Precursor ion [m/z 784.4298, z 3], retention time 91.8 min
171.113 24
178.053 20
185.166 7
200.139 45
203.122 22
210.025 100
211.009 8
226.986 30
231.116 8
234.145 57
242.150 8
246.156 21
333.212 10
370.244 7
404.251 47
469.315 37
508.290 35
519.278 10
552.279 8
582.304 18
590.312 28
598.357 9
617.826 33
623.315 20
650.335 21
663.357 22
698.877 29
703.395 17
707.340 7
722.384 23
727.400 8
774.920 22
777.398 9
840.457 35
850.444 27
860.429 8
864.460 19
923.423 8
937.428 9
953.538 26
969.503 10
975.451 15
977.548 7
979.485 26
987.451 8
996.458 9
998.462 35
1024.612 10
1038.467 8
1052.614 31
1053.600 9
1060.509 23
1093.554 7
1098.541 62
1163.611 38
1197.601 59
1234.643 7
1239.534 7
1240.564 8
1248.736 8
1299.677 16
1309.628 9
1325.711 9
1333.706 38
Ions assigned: b9 at 1052.614 | b8 at 953.538 | y12^2 at 650.335 | y2 at 246.156 | y12 at 1299.677 | y9 at 975.451 | a9 at 1024.612 | y10^2 at 552.279 | b11 at 1248.736 | y8 at 860.429 | a2 at 185.166
Suggested sequence: VLIREDLNVPVKDGQVQSDAR [0.90]
Chemical formula: C100H171N31O34 | Precursor mass error: +3.0 ppm | Share of listed intensity explained: 13% | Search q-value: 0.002 | From protein: Phosphoglycerate kinase (pgk, Q9I5Y4) | Measured neutral mass: 2350.268 Da
Probable second peptide in the scan: AVAKVEEHIADAVSK (2+, m/z 783.93): b2 at 171.113 | y2 at 234.145 | b3 at 242.150 | y3 at 333.212 | b4 at 370.244 | y4 at 404.251 | b5 at 469.315 | y5 at 519.278 | b6 at 598.357 | b7 at 727.400 | y8 at 840.457 | b8 at 864.460 | y9 at 969.503 | b9 at 977.548 | y10 at 1098.541 | b11 at 1163.611 | b12 at 1234.643 | y12 at 1325.711

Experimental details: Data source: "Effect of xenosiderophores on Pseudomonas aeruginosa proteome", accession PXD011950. The biological material was derived from Pseudomonas aeruginosa PAO1. The sample: strain: PAO1; material: cell lysate; medium: iron-starvation medium. Protease: trypsin. Data acquired on Q Exactive.